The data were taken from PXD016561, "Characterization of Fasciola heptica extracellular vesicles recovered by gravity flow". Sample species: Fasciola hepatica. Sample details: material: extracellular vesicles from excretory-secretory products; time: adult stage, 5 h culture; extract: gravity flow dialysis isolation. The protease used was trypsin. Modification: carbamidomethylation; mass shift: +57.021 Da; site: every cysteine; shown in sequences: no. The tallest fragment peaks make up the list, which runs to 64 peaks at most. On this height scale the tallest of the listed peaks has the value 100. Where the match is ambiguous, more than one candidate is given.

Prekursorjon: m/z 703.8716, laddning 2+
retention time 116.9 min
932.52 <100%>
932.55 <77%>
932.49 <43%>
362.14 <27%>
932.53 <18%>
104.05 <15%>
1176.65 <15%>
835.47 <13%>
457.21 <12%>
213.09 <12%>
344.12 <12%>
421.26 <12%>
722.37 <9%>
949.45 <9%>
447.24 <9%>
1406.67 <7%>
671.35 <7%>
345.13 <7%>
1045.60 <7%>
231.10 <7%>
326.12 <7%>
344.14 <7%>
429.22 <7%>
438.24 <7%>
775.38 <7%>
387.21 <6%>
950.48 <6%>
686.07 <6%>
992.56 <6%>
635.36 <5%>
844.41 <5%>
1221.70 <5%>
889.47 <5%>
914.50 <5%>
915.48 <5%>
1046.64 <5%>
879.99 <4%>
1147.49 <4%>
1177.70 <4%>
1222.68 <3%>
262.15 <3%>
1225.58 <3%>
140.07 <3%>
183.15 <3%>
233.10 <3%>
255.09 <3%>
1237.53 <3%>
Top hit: ETMLPLSVDFVR, 99%
Modifications: none; Formula: C63H103N15O19S; Calculated monoisotopic mass: 1405.7275 Da; Matched intensity: 47%; Protein match: hypoxanthine phosphoribosyltransferase (D915_009115, A0A4E0QZ22); Residues: 178-189; Measured neutral mass: 1405.729 Da
Fragment matches: imm M 104.05, b2-H2O+ 213.09, b2+ 231.10, b3-H2O+ 344.12, b3+ 362.14, y3+ 421.26, b4-H2O+ 457.21, y5+ 635.36, y6+ 722.37, y7+ 835.47, y8-H2O+ 914.50, y8-NH3+ 915.48, y8+ 932.52, y9+ 1045.60, y10+ 1176.65